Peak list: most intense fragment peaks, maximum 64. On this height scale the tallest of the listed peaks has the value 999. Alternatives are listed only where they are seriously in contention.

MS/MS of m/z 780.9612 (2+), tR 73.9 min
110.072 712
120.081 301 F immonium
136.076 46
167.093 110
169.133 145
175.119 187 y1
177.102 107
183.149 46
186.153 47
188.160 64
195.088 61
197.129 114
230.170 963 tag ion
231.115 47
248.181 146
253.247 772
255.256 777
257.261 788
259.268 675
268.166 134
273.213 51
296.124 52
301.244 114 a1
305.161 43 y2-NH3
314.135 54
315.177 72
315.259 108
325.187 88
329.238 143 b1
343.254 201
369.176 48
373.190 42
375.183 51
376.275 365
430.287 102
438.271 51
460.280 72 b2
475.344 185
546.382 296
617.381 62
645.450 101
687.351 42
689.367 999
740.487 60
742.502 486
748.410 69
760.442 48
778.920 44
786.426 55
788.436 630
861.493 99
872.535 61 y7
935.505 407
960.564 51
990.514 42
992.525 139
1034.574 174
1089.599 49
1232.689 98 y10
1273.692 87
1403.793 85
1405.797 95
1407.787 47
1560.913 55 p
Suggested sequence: (+229.16)-VMTQPINLIFR, probability 0.90
PTMs: a TMT 6/10/11-plex tag on the N-terminus
Chemical formula: C69[13C]4H122N17[15N]O17S
Theoretical neutral mass: 1559.9061 Da
Mass error: +1.1 ppm
Share of listed intensity explained: 16%
Cleavages seen: 4 of 10
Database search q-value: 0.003
Observed mass: 1559.908 Da

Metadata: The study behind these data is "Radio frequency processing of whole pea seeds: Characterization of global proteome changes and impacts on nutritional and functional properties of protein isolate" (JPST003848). The sample under study is from Lathyrus oleraceus subsp. oleraceus. Sample conditions: material: seed protein isolate. Cleaved with trypsin. Measured on Q Exactive.